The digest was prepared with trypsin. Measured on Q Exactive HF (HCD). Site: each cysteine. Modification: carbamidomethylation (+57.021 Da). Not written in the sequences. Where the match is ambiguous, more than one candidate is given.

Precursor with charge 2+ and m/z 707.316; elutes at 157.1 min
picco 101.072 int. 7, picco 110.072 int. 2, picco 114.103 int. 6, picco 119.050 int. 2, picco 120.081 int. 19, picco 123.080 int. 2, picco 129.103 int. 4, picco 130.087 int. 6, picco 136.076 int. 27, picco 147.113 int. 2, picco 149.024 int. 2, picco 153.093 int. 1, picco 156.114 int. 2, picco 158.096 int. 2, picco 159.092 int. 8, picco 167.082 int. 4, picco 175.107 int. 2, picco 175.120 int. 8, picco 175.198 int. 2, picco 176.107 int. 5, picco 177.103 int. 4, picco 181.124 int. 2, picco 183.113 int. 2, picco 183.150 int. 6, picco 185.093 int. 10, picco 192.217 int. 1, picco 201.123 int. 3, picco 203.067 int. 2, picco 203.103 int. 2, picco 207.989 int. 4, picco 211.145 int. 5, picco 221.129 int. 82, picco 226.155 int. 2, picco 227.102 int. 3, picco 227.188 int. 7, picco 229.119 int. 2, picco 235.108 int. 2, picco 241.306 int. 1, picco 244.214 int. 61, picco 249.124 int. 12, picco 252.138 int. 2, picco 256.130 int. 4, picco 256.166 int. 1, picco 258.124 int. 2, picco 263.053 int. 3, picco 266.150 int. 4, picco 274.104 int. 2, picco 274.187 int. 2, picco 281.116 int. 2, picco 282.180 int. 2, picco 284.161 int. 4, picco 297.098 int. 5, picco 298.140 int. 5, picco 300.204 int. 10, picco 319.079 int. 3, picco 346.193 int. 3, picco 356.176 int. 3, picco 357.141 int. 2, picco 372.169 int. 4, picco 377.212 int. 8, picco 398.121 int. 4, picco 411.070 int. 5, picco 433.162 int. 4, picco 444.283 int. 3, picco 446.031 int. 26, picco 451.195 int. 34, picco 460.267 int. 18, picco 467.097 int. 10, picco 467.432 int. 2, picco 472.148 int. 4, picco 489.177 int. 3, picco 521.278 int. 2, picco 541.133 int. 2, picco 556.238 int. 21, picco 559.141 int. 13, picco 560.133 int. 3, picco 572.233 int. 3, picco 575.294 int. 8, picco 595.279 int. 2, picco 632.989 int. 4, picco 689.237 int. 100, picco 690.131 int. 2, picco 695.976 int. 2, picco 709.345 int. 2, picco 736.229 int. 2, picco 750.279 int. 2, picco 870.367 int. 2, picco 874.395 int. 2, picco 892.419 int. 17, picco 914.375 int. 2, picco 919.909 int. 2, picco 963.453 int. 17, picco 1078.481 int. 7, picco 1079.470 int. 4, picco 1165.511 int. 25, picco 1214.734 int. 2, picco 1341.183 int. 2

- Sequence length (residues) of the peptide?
  Peptide length = 11 residues.

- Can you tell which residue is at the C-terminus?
  R, that is, arginine.

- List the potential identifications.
  TFSDAWMDWVR
Conf.: 99%

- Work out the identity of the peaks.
  120.08 is imm(F); 159.09 is imm(W); 175.12 is y1; 221.13 is a2; 249.12 is b2; 274.10 is internal SDA; 274.19 is y2; 460.27 is y3; 575.29 is y4; 892.42 is y6; 963.45 is y7; 1078.48 is y8; 1165.51 is y9

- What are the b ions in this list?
  b2.

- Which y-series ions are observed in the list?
  y1, y2, y3, y4, y6, y7, y8 and y9.

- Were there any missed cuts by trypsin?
  None were missed.